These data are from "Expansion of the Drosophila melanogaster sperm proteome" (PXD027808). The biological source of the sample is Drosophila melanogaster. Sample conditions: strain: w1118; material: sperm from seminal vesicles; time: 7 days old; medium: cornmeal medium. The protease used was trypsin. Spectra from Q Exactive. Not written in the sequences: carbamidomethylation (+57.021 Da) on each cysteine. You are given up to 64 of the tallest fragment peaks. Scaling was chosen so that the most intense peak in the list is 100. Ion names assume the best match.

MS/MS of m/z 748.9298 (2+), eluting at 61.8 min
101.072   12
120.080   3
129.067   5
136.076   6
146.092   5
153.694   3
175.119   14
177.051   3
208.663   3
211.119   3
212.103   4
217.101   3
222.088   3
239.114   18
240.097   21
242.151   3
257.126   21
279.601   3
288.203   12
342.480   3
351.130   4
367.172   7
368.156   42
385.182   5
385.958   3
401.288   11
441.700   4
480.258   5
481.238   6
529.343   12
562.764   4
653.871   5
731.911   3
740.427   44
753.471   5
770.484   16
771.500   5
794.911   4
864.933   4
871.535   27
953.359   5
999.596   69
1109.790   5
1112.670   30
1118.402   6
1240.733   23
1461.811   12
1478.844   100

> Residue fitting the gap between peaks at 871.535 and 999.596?
Measured gap 128.061 versus residue mass 128.059: a match to glutamine (Q).

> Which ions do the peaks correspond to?
y1 175.119; y2 288.203; y3 401.288; y4 529.343; y6 770.484; y7 871.535; y8 999.596; y9 1112.670; y10 1240.733; b2 257.126; b3 385.182; y6-NH3 753.471; b2-H2O 239.114; b2-NH3 240.097; b3-H2O 367.172; b3-NH3 368.156; b4-H2O 480.258; b4-NH3 481.238; a1 101.072; prec-NH3^2 740.427; internal-QI 242.151

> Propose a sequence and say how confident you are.
QQQIQTQLQILR - high

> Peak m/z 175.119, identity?
The signal at m/z 175.119 is annotated y1: the last residue (R), charge 1+.

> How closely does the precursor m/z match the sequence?
Since the calculated m/z is 748.9308, the error works out to -1.4 ppm.